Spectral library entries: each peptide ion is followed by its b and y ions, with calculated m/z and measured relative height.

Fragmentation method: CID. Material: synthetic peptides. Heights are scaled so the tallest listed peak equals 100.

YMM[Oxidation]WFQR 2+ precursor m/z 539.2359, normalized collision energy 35
BEGIN PEAKS
175.1190 [6] "y(1)"
295.1111 [16] "b(2)"
303.1775 [10] "y(2)"
392.1840 [21] "y(5)²⁺"
442.1465 [29] "b(3)"
450.2459 [21] "y(3)"
457.7042 [15] "y(6)²⁺"
628.2258 [8] "b(4)"
636.3253 [61] "y(4)"
775.2942 [9] "b(5)"
783.3607 [100] "y(5)"
903.3528 [10] "b(6)"
914.4011 [5] "y(6)"
END PEAKS

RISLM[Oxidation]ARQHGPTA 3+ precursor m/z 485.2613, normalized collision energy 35
BEGIN PEAKS
179.1159 [1] "b(3)²⁺"
191.1026 [3] "y(2)"
235.6579 [1] "b(4)²⁺"
270.1924 [7] "b(2)"
288.1554 [17] "y(3)"
309.1756 [5] "b(5)²⁺"
345.1768 [20] "y(4)"
357.2245 [7] "b(3)"
383.7014 [2] "y(7)²⁺"
419.2199 [59] "y(8)²⁺"
422.7447 [11] "b(7)²⁺"
470.3085 [18] "b(4)"
549.2797 [1] "y(10)²⁺"
555.3035 [100] "b(9)²⁺"
583.8142 [88] "b(10)²⁺"
592.7957 [4] "y(11)²⁺"
610.2944 [1] "y(6)"
617.3439 [40] "b(5)"
632.3406 [1] "b(11)²⁺"
649.3377 [6] "y(12)²⁺"
682.8644 [22] "b(12)²⁺"
688.3810 [2] "b(6)"
766.3954 [1] "y(7)"
837.4326 [10] "y(8)"
844.4822 [1] "b(7)"
972.5408 [1] "b(8)"
984.4680 [1] "y(9)"
1184.5841 [1] "y(11)"
END PEAKS

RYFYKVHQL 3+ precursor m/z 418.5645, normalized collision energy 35
BEGIN PEAKS
132.1019 [2] "y(1)"
160.5895 [1] "b(2)²⁺"
199.1133 [1] "y(3)²⁺"
234.1237 [1] "b(3)²⁺"
248.6475 [1] "y(4)²⁺"
260.1605 [7] "y(2)"
312.6950 [2] "y(5)²⁺"
315.6554 [1] "b(4)²⁺"
320.1717 [2] "b(2)"
379.7029 [1] "b(5)²⁺"
394.2267 [2] "y(6)²⁺"
397.2194 [10] "y(3)"
429.2371 [3] "b(6)²⁺"
467.2401 [13] "b(3)"
496.2878 [12] "y(4)"
497.7665 [100] "b(7)²⁺"
549.2925 [1] "y(8)²⁺"
561.7958 [18] "b(8)²⁺"
624.3828 [4] "y(5)"
630.3035 [15] "b(4)"
758.3984 [2] "b(5)"
787.4461 [1] "y(6)"
857.4669 [1] "b(6)"
994.5258 [1] "b(7)"
END PEAKS

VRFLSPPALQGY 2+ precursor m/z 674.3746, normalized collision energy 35
BEGIN PEAKS
239.1026 [6] "y(2)"
256.1768 [2] "b(2)"
367.1612 [10] "y(3)"
399.2371 [1] "b(7)²⁺"
403.2452 [1] "b(3)"
434.7556 [4] "b(8)²⁺"
480.2453 [7] "y(4)"
491.2976 [23] "b(9)²⁺"
516.3293 [24] "b(4)"
551.2824 [1] "y(5)"
555.3269 [54] "b(10)²⁺"
583.8376 [48] "b(11)²⁺"
603.3613 [100] "b(5)"
648.3351 [4] "y(6)"
700.4141 [1] "b(6)"
745.3879 [83] "y(7)"
797.4669 [1] "b(7)"
832.4199 [18] "y(8)"
868.5040 [22] "b(8)"
945.5040 [1] "y(9)"
981.5880 [27] "b(9)"
1092.5724 [4] "y(10)"
1109.6466 [8] "b(10)"
1166.6681 [3] "b(11)"
1248.6736 [1] "y(11)"
END PEAKS